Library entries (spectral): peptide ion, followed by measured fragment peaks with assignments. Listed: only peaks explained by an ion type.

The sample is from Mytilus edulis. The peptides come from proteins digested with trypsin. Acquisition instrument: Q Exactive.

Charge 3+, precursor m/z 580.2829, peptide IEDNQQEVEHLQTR
175.118 47 y1
215.138 69 a2
243.133 25 b2
276.166 19 y2
327.687 16 y5++
358.134 19 int DNQ
404.224 46 y3
441.743 15 y7++
517.309 67 y4
561.781 21 y9-NH3++
625.312 21 y10-H2O++
625.812 27 y10-NH3++
654.370 84 y5
740.346 8 y12-NH3++
748.857 21 y12++
765.397 8 y6-H2O
783.409 100 y6
813.376 15 y13++
813.877 19 y13++ isotope
882.479 76 y7
993.511 22 y8-H2O
1011.518 83 y8
1122.558 15 y9-NH3
1139.571 58 y9
Confidence: near certain

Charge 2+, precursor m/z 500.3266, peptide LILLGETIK
84.045 2 immonium E-H2O
84.081 4 immonium K-NH3
86.097 100 immonium L/I
102.055 2 immonium E
129.102 4 y1-H2O
130.086 3 y1-NH3
147.113 7 y1
199.180 63 a2
227.175 27 b2
260.196 4 y2
270.108 3 int GET-H2O
284.196 2 int LLG
288.118 6 int GET
300.156 2 int LGE
340.258 3 b3
343.234 3 y3-H2O
361.244 7 y3
401.201 5 int LGET
547.307 16 y5
660.391 15 y6
755.465 1 y7-H2O
773.475 32 y7
886.558 3 y8
Confidence: near certain